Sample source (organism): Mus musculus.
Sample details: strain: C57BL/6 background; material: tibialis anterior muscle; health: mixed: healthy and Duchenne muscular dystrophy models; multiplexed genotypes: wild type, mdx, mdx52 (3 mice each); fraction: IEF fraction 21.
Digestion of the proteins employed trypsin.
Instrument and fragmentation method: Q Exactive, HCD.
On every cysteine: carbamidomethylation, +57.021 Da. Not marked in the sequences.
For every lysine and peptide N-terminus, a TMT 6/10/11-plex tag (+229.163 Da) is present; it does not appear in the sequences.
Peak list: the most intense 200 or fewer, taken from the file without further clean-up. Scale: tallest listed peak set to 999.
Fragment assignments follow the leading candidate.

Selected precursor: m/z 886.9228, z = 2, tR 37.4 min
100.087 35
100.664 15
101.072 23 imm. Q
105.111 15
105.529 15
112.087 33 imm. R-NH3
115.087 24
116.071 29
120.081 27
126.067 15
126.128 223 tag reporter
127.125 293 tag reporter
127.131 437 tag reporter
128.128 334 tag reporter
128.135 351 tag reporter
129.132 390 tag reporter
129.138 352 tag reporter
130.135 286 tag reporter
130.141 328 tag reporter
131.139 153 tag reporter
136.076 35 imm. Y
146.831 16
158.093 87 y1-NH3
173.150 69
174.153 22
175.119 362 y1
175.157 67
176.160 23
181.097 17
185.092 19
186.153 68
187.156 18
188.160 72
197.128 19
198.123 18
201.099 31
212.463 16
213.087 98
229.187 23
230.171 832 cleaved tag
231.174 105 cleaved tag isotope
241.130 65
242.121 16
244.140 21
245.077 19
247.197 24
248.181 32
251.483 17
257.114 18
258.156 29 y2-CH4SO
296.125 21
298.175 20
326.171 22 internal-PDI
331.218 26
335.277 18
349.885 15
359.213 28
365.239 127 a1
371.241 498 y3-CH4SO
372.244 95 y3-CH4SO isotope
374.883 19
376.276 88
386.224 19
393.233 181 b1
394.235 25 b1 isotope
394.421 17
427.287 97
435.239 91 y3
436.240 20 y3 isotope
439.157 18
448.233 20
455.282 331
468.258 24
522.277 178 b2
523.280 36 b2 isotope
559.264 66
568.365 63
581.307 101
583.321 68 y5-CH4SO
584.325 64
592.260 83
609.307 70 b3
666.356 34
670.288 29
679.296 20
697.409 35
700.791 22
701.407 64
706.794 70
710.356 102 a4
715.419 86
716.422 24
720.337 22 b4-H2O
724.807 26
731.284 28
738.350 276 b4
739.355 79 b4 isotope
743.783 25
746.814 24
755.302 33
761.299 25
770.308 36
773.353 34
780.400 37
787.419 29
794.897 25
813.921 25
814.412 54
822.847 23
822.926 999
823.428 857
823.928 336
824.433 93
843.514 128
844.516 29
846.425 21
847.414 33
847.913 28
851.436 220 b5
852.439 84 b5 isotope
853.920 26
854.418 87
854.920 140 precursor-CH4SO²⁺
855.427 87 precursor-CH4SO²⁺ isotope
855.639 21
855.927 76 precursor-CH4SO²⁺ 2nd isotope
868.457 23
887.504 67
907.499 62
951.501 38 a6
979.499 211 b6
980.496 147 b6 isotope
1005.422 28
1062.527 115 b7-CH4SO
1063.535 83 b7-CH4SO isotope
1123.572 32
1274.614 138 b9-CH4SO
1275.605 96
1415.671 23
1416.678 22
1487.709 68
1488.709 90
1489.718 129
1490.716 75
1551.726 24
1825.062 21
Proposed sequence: YESELQM[Oxidation]PDIM[Oxidation]R
Reliability: very high
Precursor error: -0.7 ppm | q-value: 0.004 | Protein match: N-alpha-acetyltransferase 30 (Naa30, Q8CES0) | Position in protein: 220-231 | Taxon: Mus musculus | Neutral mass: 1771.831 Da | Residues the ladder does not order: M7-D9, I10-M11